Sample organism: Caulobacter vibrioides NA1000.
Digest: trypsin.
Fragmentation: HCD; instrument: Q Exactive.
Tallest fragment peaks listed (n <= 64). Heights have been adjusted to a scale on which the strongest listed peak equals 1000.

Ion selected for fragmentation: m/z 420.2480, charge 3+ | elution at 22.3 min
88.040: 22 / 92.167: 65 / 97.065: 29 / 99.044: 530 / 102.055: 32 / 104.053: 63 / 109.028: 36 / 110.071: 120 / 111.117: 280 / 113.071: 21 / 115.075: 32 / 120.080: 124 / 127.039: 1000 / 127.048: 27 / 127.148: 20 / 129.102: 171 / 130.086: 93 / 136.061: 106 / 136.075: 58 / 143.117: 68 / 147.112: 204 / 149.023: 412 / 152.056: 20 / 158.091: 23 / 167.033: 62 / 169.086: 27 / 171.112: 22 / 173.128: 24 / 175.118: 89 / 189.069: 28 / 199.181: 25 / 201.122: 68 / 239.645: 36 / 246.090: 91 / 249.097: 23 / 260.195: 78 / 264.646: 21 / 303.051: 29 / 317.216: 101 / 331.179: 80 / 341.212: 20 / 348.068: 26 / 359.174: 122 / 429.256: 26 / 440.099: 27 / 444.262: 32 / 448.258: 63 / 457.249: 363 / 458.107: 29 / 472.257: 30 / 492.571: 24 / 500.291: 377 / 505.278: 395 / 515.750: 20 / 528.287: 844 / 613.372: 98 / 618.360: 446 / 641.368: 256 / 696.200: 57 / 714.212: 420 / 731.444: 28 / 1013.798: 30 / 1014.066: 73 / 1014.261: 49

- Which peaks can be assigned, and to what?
  147.112 y1, 260.195 y2, 317.216 y3, 448.258 y4, 505.278 y5, 618.360 y6, 731.444 y7, 457.249 b4, 528.287 b5, 264.646 b5^2+, 641.368 b6, 129.102 y1-H2O, 130.086 y1-NH3, 120.080 b2-NH3^2+, 429.256 a4, 500.291 a5, 613.372 a6, 246.090 GMG internal, 359.174 LGMG internal, 104.053 imm(M)

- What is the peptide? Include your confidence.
  RVSNALLGMGIK 0.99

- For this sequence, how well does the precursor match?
  The deviation from the calculated m/z of 420.2482 is -0.4 ppm.

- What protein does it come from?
  3-methylmercaptopropionyl-CoA ligase (CCNA_00970, A0A0H3C895), residues 51 to 62.